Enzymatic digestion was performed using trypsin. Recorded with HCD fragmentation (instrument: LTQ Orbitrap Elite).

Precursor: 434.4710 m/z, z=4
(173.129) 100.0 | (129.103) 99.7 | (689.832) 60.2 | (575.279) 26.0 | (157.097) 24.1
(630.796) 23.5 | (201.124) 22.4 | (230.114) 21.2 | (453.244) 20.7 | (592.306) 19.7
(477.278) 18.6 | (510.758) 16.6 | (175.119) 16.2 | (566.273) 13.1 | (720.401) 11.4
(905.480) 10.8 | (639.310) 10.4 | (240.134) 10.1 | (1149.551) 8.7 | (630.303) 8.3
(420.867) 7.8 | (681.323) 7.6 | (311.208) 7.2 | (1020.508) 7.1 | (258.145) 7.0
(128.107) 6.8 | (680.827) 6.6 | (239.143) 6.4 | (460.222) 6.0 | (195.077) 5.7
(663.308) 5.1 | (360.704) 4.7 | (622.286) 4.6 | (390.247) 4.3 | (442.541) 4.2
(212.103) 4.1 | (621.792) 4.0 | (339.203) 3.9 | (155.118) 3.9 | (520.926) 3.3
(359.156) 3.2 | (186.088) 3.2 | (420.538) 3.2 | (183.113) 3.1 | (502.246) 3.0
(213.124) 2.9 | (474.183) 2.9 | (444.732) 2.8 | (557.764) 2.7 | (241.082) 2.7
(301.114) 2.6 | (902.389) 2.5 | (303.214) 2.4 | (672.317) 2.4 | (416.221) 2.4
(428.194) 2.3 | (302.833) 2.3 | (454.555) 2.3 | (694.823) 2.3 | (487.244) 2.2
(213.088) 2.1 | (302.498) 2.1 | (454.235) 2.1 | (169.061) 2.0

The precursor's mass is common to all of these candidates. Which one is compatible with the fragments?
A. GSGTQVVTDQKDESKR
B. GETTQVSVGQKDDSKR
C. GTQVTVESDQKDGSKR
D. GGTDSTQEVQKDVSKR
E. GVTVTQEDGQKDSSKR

GVTVTQEDGQKDSSKR, choice E.

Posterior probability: 99%
Peak annotations:
- 129.103: a2
- 157.097: b2
- 173.129: int VT-CO
- 175.119: y1
- 183.113: int VT-H2O
- 186.088: int GQ
- 201.124: int VT
- 212.103: int TQ-H2O
- 230.114: int TQ
- 239.143: y4(2+)
- 240.134: b3-H2O
- 258.145: b3
- 301.114: int DGQ
- 302.498: y8(3+)
- 302.833: y8(3+) M+1
- 303.214: y2
- 339.203: b4-H2O
- 359.156: int TQE
- 360.704: y6(2+)
- 390.247: y3
- 416.221: y7-NH3(2+)
- 444.732: y8-NH3(2+)
- 453.244: y8(2+)
- 460.222: y12(3+)
- 474.183: int TQED
- 477.278: y4
- 502.246: y9-NH3(2+)
- 510.758: y9(2+)
- 520.926: b15(3+)
- 566.273: y10-H2O(2+)
- 575.279: y10(2+)
- 592.306: y5
- 630.303: y11-H2O(2+)
- 630.796: y11-NH3(2+)
- 639.310: y11(2+)
- 680.827: y12-H2O(2+)
- 681.323: y12-NH3(2+)
- 689.832: y12(2+)
- 720.401: y6
- 905.480: y8
- 1020.508: y9
- 1149.551: y10